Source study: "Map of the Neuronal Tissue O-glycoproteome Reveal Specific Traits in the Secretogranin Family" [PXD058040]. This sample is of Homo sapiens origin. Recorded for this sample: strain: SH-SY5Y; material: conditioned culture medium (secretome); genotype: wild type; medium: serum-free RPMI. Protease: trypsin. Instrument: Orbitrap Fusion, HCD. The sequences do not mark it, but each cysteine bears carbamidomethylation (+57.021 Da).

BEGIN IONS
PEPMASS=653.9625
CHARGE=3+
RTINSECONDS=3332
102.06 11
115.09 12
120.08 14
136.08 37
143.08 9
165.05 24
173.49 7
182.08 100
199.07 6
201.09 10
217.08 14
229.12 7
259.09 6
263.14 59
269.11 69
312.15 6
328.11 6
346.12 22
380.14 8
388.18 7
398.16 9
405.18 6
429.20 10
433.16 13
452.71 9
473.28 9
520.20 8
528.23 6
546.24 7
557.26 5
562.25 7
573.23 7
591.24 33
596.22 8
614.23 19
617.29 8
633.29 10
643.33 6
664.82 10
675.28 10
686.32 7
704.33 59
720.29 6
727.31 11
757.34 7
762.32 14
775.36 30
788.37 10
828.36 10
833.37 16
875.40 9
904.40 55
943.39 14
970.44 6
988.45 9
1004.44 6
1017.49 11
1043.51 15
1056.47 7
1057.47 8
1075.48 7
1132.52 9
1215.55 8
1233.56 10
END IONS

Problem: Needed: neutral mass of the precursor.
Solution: The m/z less the proton mass (1.00728), all multiplied by 3, is 1958.866 Da.

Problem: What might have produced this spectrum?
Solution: AAFDDAIAELDTLSEESY, 99%

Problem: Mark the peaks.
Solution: y1 at 182.08 | y2 at 269.11 | b7 at 704.33 | b9 at 904.40 | imm Y at 136.08 | b6 at 591.24 | b8 at 775.36 | int(SEE) at 346.12 | y5 at 614.23 | int(DT) at 217.08 | imm F at 120.08 | y8 at 943.39 | int(SEES) at 433.16 | a2 at 115.09 | y6 at 727.31 | imm E at 102.06 | b10 at 1017.49 | y7 at 828.36 | int(AE) at 201.09 | int(AELD) at 429.20 | b12 at 1233.56 | b11 at 1132.52 | y3 at 398.16 | b2 at 143.08 | y9 iso1 at 1057.47 | b5 at 520.20 | b12-H2O at 1215.55 | y3-H2O at 380.14 | y5-H2O at 596.22 | b6-H2O at 573.23 | b7-H2O at 686.32 | y9 at 1056.47 | b8-H2O at 757.34 | int(LD) at 229.12 | int(DT-H2O) at 199.07 | b4 at 405.18 | int(EE) at 259.09 | int(SEE-H2O) at 328.11

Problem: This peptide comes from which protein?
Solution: 14-3-3 protein epsilon (YWHAE, P62258), residues 197 to 214.